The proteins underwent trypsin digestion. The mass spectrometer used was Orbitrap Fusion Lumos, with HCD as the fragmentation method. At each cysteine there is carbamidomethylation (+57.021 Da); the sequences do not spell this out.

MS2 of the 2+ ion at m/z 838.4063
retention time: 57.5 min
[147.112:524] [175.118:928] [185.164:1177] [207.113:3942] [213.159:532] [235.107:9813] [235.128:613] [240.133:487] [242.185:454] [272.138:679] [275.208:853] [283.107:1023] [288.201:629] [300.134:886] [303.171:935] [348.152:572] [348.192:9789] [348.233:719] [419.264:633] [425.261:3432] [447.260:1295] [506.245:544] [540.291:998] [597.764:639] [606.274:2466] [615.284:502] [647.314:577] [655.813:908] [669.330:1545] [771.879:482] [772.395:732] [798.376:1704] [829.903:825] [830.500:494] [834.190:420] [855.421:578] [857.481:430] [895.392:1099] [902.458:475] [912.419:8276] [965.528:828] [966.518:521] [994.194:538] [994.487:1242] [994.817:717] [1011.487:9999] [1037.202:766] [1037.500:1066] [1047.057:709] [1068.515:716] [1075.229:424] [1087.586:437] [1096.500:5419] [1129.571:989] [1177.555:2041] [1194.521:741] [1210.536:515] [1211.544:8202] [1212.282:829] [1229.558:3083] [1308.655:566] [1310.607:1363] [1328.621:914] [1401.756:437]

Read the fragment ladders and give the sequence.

Precursor record: m/z 838.4063 | charge 2+ | neutral mass 1674.798 Da.

y-ion ladder, read starting at the C-terminus, from H2O plus a proton (19.018):
y1 175.118: +156.100 = R
y2 288.201: +113.083 = L/I
y3 425.261: +137.060 = H
y4 540.291: +115.030 = D
y5 669.330: +129.039 = E
y6 798.376: +129.046 = E
y7 912.419: +114.043 = N
y8 1011.487: +99.068 = V
y ion 1229.558: +218.071 = a gap that fits A + M(+15.99), or M + S (order open)
y ion 1328.621: +99.063 = V
Intact peptide (MH+) less the final y ion: 347.18 = unidentified residues

b ladder from the N-terminus, baseline proton = 1.007:
b2 235.107: +234.100 = a gap that fits A + Y, or F + S, or H + P (order open)
b3 348.192: +113.085 = L/I
b4 447.260: +99.068 = V

Partial sequence: (234.100 Da)LV(218.071 Da)VNEEDHLR. I and L are not distinguished.

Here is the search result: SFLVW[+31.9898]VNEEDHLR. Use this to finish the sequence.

234.100 = SF (calculated 234.100)
218.071 = W[+31.9898] (calculated 218.069)
Its calculated mass is 1674.800 Da, and the precursor gives 1674.798.

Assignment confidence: strong, 90%
Ion assignments: 175.12 = y1, 288.20 = y2, 425.26 = y3, 540.29 = y4, 669.33 = y5, 798.38 = y6, 912.42 = y7, 1011.49 = y8, 506.25 = y8^2+, 1229.56 = y9, 615.28 = y9^2+, 1328.62 = y10, 235.11 = b2, 348.19 = b3, 447.26 = b4, 895.39 = y7-NH3, 1211.54 = y9-H2O, 606.27 = y9-H2O^2+, 1310.61 = y10-H2O, 655.81 = y10-H2O^2+, 647.31 = b5-H2O, 207.11 = a2, 419.26 = a4, 829.90 = parent-NH3^2+, 185.16 = int. LV-CO, 213.16 = int. LV